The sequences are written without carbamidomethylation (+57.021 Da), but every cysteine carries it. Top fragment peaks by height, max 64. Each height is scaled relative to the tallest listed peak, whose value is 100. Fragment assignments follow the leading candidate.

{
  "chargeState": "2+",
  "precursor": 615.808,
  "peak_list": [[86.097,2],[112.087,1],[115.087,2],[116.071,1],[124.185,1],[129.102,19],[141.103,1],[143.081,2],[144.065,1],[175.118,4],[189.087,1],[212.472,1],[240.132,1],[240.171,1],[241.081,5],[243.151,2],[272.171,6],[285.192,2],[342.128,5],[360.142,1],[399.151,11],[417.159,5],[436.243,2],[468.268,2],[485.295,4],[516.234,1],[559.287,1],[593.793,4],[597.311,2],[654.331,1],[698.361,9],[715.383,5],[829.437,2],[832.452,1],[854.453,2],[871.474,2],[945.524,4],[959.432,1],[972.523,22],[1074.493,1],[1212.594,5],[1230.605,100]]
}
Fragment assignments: 175.118 is y1 +R | 272.171 is y2 +P | 485.295 is y4 +GR | 715.383 is y6 +TE | 871.474 is y8 +GV | 436.243 is y8++ | 972.523 is y9 +T | 144.065 is b1 +[Acetyl]-T | 360.142 is b3 +DT | 417.159 is b4 +G | 516.234 is b5 +V | 959.432 is b9 | 468.268 is y4-NH3 | 597.311 is y5-NH3 | 698.361 is y6-NH3 | 854.453 is y8-NH3 | 241.081 is b2-H2O | 342.128 is b3-H2O | 399.151 is b4-H2O | 116.071 is a1 | 1230.605 is prec | 112.087 is Imm-R-NH3
Putative peptide: [Acetyl]-TDTGVTEGRPR [secure]
Mods: acetylation on the N-terminus
Molecular formula: C49H83N17O20
Intensity explained: 78%
Cleavages seen: 8 of 10
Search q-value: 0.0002
Taxon: Verticillium dahliae
Observed mass: 1229.601 Da

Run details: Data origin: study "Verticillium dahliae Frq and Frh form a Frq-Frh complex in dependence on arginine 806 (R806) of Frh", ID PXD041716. Source organism: Verticillium dahliae JR2. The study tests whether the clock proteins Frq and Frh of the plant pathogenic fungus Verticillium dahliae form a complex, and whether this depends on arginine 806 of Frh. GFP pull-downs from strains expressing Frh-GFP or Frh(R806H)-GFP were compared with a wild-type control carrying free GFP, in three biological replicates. Recorded for this sample: strain: JR2; material: mycelium; medium: simulated xylem medium; time: 2 days; extract: GFP pull-down eluate. The peptides result from digestion with trypsin. Instrument = Q Exactive HF. The peak lists were processed by MaxQuant, which moves fragments of known charge to their 1+ m/z.